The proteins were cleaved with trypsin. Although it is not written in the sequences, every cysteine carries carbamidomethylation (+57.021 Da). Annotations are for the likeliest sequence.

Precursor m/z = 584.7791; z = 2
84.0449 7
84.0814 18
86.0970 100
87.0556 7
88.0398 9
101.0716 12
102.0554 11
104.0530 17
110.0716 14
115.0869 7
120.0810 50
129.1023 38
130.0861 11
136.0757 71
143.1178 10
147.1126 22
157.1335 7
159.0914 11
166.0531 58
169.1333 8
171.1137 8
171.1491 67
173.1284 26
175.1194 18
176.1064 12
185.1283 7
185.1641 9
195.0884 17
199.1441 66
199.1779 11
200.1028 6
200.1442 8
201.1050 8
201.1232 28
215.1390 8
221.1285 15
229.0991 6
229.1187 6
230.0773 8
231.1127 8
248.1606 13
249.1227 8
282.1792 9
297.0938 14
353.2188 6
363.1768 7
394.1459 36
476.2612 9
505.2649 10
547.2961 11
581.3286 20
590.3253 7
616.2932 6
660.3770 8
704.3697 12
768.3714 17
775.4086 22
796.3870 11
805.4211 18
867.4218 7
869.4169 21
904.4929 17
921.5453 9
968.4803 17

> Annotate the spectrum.
166.0531 y(1)
297.0938 y(2)
394.1459 y(3)
195.0884 b(2)
363.1768 b(4)
476.2612 b(5)
547.2961 b(6)
660.3770 b(7)
775.4086 b(8)
102.0554 y(1)-CH4SO
282.1792 int PAL
353.2188 int PALA
581.3286 int PALALD
86.0970 Imm-L/I
88.0398 Imm-D
104.0530 Imm-M
110.0716 Imm-H

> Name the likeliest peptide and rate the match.
GHPALALDPMM[Oxidation]
Conf.: 98%

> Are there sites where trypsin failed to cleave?
No site was missed.

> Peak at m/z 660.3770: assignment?
You are looking at b(7) at m/z 660.3770, which corresponds to the first 7 residues (GHPALAL), charge 1+.